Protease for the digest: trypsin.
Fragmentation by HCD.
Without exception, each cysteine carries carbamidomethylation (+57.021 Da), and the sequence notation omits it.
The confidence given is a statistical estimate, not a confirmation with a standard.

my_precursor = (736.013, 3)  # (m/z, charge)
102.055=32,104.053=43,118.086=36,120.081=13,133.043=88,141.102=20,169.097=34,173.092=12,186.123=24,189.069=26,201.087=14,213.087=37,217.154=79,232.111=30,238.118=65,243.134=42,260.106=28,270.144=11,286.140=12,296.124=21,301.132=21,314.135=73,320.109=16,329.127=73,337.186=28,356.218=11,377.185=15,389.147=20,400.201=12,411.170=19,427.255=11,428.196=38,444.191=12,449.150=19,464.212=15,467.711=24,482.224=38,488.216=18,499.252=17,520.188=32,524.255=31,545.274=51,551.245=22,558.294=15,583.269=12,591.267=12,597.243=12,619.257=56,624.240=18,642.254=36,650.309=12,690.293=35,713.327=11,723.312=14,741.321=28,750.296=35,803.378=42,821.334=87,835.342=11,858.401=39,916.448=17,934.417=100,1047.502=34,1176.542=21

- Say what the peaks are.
  imm. E = 102.055; imm. M = 104.053; y1 = 118.086; imm. C(cam) = 133.043; b2 = 189.069; y2 = 217.154; int(ATP) = 270.144; int(TPD-H2O) = 296.124; int(TPD) = 314.135; b3 = 320.109; int(PAC) = 329.127; int(LLE) = 356.218; y3 = 377.185; int(GMEA) = 389.147; int(ALLE) = 427.255; int(PACV) = 428.196; b4 = 449.150; int(PDTPA) = 482.224; b5 = 520.188; y5 = 545.274; b6 = 619.257; int(PDTPAC) = 642.254; b7 = 750.296; b8 = 821.334; y8 = 858.401; b9 = 934.417; b10 = 1047.502; b11 = 1176.542

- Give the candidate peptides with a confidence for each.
  MGMEAVMALLEATPDTPACVV - very strong

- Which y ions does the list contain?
  y1, y2, y3, y5 and y8.

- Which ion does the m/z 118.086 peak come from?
  m/z 118.086 is due to y1, that is, the last residue (V), charge 1+.

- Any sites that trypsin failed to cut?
  It has none.